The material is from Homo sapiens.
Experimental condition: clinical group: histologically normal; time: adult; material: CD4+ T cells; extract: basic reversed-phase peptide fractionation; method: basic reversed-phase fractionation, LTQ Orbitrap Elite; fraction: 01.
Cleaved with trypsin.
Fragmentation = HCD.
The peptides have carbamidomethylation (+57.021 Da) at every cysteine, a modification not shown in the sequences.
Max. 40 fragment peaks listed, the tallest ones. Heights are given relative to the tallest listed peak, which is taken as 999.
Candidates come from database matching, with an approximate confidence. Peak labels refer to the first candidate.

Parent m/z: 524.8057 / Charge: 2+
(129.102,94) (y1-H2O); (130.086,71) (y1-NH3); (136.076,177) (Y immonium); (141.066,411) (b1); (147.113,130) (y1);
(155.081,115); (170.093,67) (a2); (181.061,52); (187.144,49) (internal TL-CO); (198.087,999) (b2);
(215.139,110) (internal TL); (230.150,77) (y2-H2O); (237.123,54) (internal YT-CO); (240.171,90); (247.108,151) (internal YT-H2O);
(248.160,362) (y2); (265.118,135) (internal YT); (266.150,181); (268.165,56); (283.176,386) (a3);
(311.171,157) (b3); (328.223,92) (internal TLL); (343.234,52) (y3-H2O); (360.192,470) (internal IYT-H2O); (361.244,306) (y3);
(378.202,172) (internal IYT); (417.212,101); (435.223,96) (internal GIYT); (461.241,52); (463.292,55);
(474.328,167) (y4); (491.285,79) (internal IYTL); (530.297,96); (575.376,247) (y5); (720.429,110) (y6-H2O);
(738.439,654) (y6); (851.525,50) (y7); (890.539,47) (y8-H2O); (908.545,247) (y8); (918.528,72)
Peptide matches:
#1 [Carbamyl]-PGIYTLLTK [99%]
Modified residues: carbamylation on the N-terminus | Chemical formula: C49H81N11O14 | Theoretical neutral mass: 1047.5964 Da | Precursor mass error: +0.4 ppm | Bond coverage: 8 of 8 | From protein: Granzyme K (GZMK, P49863) | Position in protein: 240-248 | Organism: Homo sapiens | Residues the ladder does not order: none